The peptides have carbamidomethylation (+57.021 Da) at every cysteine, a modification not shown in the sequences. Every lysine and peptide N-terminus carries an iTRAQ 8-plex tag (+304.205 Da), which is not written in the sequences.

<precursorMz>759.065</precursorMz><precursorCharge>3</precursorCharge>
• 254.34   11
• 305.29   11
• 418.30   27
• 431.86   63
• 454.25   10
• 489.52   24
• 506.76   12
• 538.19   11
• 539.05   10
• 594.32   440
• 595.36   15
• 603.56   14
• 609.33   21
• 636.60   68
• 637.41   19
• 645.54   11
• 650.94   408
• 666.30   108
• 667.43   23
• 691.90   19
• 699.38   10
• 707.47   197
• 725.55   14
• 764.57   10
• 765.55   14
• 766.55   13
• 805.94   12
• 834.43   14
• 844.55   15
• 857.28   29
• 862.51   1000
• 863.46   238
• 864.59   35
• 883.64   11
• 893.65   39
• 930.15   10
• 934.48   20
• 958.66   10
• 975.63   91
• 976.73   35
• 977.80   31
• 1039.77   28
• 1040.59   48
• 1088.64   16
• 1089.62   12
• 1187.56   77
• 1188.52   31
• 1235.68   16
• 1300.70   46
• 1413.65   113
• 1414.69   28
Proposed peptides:
1) LAM(+15.99)QEFM(+15.99)ILPVGAESFR, confident
Modified residues: oxidation on M3 and oxidation on M7 | Molecular formula: C95[13C]7H163N24[15N]O29S2 | Cleavages seen: 11 of 16 | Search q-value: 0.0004
Marked peaks:
- 418.30: b1
- 431.86: y8++
- 489.52: b2
- 594.32: b7++
- 609.33: y5
- 636.60: b3
- 637.41: b3 13C
- 650.94: b8++
- 666.30: y6
- 667.43: y6 13C
- 707.47: b9++
- 862.51: y8
- 863.46: y8 13C
- 893.65: b5
- 934.48: b14++
- 975.63: y9
- 976.73: y9 13C
- 1040.59: b6
- 1088.64: y10
- 1089.62: y10 13C
- 1187.56: b7
- 1188.52: b7 13C
- 1235.68: y11
- 1300.70: b8
- 1413.65: b9
- 1414.69: b9 13C

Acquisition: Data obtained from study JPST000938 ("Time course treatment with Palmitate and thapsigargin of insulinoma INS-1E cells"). Material from Rattus rattus was analysed. Sample details: material: INS-1E insulinoma cells; strain: INS-1E. Proteolysis: trypsin. Tandem mass spectra were obtained on LTQ Orbitrap Velos by means of CID fragmentation. MS2 resolution: low (0.5 m/z tolerance).